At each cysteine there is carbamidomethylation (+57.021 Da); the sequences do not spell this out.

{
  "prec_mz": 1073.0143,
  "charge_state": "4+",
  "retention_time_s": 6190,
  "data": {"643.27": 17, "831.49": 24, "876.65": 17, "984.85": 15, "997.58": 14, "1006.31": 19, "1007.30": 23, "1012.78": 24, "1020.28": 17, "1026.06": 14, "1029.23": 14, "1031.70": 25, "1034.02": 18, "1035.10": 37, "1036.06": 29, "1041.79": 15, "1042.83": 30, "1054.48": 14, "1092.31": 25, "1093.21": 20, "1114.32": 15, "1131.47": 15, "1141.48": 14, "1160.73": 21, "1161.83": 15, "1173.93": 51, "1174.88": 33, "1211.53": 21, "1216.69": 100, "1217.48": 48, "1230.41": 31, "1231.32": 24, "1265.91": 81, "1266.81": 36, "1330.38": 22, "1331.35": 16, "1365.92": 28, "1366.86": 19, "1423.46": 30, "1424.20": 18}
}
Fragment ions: 643.27 (b6) | 831.49 (y7) | 876.65 (y16 2+) | 1006.31 (y18 2+) | 1031.70 (y9) | 1041.79 (y19 2+) | 1092.31 (y20 2+ or y30 3+) | 1131.47 (b10) | 1160.73 (y10) | 1161.83 (y10 iso1) | 1173.93 (y21 2+) | 1216.69 (y33 3+) | 1230.41 (y22 2+) | 1265.91 (y23 2+) | 1330.38 (y24 2+) | 1365.92 (y25 2+) | 1423.46 (y26 2+)
Candidate peptides: {"GSVHDFPEFDANQDAEALYTAMKGFGSDKESILELITSR": "90%"}
Modifications: none
Calculated monoisotopic mass: 4288.0270 Da
Explained intensity: 51%
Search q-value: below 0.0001
Precursor neutral mass: 4288.028 Da

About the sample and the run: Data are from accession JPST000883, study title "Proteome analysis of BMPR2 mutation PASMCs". Species: Mus musculus. Sample conditions: material: pulmonary artery smooth muscle cells; genotype: BMPR2 mutant, PERK conditional knockout; treatment: hypoxia. Cleaved with trypsin. The experiment used Orbitrap Fusion ETD as its mass spectrometer. MS2 resolution: low (0.5 m/z tolerance).